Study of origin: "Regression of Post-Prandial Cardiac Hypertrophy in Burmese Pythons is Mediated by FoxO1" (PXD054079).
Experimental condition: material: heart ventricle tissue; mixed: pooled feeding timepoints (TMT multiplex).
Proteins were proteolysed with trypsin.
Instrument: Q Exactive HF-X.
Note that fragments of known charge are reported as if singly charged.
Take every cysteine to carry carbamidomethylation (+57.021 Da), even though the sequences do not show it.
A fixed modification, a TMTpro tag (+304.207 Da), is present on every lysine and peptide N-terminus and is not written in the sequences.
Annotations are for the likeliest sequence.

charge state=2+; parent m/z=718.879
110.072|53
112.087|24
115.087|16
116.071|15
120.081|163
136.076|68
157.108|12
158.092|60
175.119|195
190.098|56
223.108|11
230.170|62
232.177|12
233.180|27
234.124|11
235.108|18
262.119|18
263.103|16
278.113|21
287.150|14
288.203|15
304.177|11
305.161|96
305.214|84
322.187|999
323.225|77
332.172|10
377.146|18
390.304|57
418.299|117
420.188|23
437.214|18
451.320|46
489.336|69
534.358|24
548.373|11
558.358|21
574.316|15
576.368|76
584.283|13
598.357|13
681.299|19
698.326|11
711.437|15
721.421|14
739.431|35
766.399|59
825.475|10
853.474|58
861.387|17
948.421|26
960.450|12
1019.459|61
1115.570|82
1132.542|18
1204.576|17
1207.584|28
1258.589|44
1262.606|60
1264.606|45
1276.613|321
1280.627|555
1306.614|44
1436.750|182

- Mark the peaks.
  175.119 = y1+ +R; 322.187 = y2+ +F; 437.214 = y3+ +D; 584.283 = y4+ +F; 698.326 = y5+ +N; 861.387 = y6+ +Y; 948.421 = y7+ +S; 1019.459 = y8+ +A; 418.299 = b1+ +L; 489.336 = b2+ +A; 576.368 = b3+ +S; 739.431 = b4+ +Y; 853.474 = b5+ +N; 1115.570 = b7+ +FD; 157.108 = y1-H2O+; 158.092 = y1-NH3+; 304.177 = y2-H2O+; 305.161 = y2-NH3+; 420.188 = y3-NH3+; 681.299 = y5-NH3+; 558.358 = b3-H2O+; 721.421 = b4-H2O+; 390.304 = a1+; 548.373 = a3+; 711.437 = a4+; 825.475 = a5+; 1436.750 = precursor+; 234.124 = int(NF-CO); 235.108 = int(FD-CO); 262.119 = int(NF); 263.103 = int(FD); 278.113 = int(YN); 377.146 = int(NFD); 112.087 = immonium R-NH3; 120.081 = immonium F; 136.076 = immonium Y; 305.214 = intact tag

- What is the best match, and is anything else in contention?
  LASYNFDFR
Estimated confidence: 99%
Could also be: none

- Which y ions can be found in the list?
  y1, y2, y3, y4, y5, y6, y7 and y8.

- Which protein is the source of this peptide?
  Phosphatidylserine lipase ABHD16A (ABHD16A, A0A9F2R4Q2), residues 146 to 154.

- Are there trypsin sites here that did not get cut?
  Missed sites: 0.